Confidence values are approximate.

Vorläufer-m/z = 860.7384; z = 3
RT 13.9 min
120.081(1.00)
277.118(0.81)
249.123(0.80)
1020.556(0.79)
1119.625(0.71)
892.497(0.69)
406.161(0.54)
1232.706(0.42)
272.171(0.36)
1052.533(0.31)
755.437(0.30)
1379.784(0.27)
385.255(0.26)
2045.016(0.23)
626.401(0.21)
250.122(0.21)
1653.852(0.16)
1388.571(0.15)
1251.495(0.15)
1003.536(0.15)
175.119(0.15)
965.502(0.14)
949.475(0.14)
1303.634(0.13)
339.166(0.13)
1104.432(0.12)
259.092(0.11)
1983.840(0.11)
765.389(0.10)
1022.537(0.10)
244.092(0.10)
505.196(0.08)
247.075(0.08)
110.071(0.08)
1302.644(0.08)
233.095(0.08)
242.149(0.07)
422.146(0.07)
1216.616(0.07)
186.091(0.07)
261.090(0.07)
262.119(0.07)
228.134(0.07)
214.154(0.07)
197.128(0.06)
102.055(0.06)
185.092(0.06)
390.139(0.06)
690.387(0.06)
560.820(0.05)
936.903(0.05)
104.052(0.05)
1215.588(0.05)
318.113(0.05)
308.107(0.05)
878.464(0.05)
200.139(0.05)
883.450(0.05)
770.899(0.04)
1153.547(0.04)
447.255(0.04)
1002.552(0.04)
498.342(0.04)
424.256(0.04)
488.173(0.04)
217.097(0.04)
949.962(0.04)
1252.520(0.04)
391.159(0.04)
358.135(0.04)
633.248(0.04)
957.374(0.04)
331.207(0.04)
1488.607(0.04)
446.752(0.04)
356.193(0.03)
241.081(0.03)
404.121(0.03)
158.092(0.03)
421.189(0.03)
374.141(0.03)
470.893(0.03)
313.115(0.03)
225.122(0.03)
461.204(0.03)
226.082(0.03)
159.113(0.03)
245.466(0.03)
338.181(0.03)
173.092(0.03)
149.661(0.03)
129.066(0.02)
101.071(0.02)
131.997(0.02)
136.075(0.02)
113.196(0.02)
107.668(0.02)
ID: FEEMFNENC[+57.0215]FLVQHEQILPR 0.99
Mods: carbamidomethylation on C9; Chemical formula: C115H170N30O34S2; Theoretical neutral mass: 2579.1937 Da; Error: -0.1 ppm; Intensity explained: 70%; Bond coverage: 14 of 19
Matched peaks: 175.12 y1 | 272.17 y2 | 385.26 y3 | 498.34 y4 | 626.40 y5 | 755.44 y6 | 892.50 y7 | 446.75 y7^2 | 1020.56 y8 | 1119.63 y9 | 1232.71 y10 | 1379.78 y11 | 690.39 y11^2 | 1653.85 y13 | 277.12 b2 | 406.16 b3 | 158.09 y1-17 | 1002.55 y8-18 | 1003.54 y8-17 | 249.12 a2 | 200.14 int. VQ-28 | 214.15 int. QI-28 | 226.08 int. NE-18 | 228.13 int. VQ | 233.10 int. EM-28 | 241.08 int. EE-18 | 242.15 int. QI | 244.09 int. NE | 259.09 int. EE | 261.09 int. EM | 262.12 int. FN | 308.11 int. C[+57.0215]F | 358.14 int. NEN | 391.16 int. FNE | 404.12 int. ENC[+57.0215] | 421.19 int. C[+57.0215]FL | 422.15 int. NC[+57.0215]F | 101.07 imm Q | 102.06 imm E | 104.05 imm M | 110.07 imm H | 120.08 imm F

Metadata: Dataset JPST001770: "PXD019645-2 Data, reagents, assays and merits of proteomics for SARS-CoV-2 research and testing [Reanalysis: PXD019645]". Digest: trypsin. MS/MS acquired on Orbitrap Fusion Lumos.